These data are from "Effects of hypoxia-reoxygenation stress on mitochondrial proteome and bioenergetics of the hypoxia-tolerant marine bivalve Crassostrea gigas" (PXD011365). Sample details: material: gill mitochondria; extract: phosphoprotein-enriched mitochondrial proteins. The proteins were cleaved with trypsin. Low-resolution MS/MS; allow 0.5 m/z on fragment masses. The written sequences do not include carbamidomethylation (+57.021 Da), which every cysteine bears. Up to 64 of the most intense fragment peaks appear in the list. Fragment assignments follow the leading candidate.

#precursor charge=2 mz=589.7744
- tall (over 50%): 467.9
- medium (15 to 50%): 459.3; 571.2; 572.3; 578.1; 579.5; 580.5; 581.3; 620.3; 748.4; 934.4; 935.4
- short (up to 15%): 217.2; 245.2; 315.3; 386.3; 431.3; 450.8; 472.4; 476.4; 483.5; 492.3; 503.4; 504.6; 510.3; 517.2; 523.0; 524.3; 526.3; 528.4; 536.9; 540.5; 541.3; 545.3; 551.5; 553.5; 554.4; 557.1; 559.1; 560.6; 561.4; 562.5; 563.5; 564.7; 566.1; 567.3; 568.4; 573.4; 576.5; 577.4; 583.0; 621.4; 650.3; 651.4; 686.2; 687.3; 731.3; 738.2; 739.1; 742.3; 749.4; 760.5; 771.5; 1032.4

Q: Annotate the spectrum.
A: 492.3 -> y4 | 620.3 -> y5 +Q | 748.4 -> y6 +Q | 934.4 -> y7 +W | 467.9 -> y7++ | 524.3 -> y8++ +I | 245.2 -> b2 +MI | 431.3 -> b3 +W | 687.3 -> b5 +QQ | 1032.4 -> b8 +NCA | 731.3 -> y6-NH3 | 217.2 -> a2 | 580.5 -> precursor-H2O++ | 621.4 -> y5 13C | 749.4 -> y6 13C | 935.4 -> y7 13C

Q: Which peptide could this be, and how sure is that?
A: {"MIWQQNCAK": "confident, 99%"}